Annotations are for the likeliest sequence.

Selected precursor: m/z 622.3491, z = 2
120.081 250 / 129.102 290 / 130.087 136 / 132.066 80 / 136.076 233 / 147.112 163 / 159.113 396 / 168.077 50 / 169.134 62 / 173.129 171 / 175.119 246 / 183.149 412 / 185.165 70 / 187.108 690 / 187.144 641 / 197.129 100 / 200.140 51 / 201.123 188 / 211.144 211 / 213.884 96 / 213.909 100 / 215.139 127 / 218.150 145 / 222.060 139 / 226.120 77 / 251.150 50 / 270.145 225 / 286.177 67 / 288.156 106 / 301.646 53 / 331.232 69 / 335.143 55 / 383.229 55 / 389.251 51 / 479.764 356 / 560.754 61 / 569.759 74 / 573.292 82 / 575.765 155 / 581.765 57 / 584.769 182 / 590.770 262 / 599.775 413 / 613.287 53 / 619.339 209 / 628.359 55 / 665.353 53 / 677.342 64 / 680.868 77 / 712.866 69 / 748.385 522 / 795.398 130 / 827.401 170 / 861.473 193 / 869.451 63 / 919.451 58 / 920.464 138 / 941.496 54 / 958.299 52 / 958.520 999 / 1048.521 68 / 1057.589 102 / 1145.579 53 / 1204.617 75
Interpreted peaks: 175.12 y1 | 389.25 y3 | 619.34 y5 | 748.39 y6 | 861.47 y7 | 958.52 y8 | 479.76 y8++ | 1057.59 y9 | 187.11 b2 | 286.18 b3 | 383.23 b4 | 941.50 y8-NH3 | 159.11 a2
Sequences that fit:
- SVVPIETETIR: very strong, 99%
Modified residues: none
Elemental formula: C54H94N14O19
Theoretical neutral mass: 1242.6820 Da
Mass error: +1.3 ppm
Cleavages seen: 7 of 10
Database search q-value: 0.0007
Neutral mass: 1242.684 Da

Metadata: The protein sample was treated with trypsin for digestion. Measured on Q Exactive HF (HCD).